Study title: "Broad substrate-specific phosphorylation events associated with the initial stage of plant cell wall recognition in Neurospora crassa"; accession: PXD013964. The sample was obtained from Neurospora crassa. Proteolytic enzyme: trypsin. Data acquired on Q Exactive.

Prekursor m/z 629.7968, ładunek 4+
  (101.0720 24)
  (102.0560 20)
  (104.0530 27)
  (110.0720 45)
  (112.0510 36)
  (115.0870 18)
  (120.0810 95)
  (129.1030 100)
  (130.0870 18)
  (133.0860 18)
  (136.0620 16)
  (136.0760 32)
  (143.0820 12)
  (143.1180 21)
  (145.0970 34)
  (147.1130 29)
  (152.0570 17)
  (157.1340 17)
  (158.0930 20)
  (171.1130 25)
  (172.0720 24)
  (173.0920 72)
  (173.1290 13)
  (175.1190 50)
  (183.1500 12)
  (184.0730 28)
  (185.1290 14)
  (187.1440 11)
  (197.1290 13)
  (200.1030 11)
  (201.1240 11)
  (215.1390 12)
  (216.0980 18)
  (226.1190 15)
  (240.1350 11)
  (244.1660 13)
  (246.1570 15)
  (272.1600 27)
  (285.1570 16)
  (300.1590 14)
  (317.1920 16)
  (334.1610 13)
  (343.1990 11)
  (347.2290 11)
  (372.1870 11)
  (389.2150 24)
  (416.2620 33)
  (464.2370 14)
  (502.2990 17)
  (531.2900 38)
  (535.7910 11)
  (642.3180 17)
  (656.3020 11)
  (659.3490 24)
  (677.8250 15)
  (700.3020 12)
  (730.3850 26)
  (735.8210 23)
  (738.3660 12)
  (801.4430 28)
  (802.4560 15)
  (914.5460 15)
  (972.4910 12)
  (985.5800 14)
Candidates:
- VKADRDESS(ph)PYAAMLAAQDVAAR at M+1: 0.55
- VKADRDESSPY(ph)AAMLAAQDVAAR at M+1: 0.15
- VKADRDES(ph)SPYAAMLAAQDVAAR at M+1: 0.15
The peaks do not settle the modification site.
Source protein: Small ribosomal subunit protein uS11 (rps-14, P19115) | Residues: 61-83 | Taxon: Neurospora crassa | Precursor neutral mass: 2515.158 Da (M+1 peak)
Ions assigned (best match):
imm. Q: 101.0720
imm. E: 102.0560
imm. M: 104.0530
imm. Y: 136.0760
y(1)-NH3: 158.0930
y(1): 175.1190
y(2): 246.1570
y(3): 317.1920
y(4): 416.2620
y(5): 531.2900
y(6)-NH3: 642.3180
y(6): 659.3490
b(12)++: 700.3020
y(7): 730.3850
b(13)++: 735.8210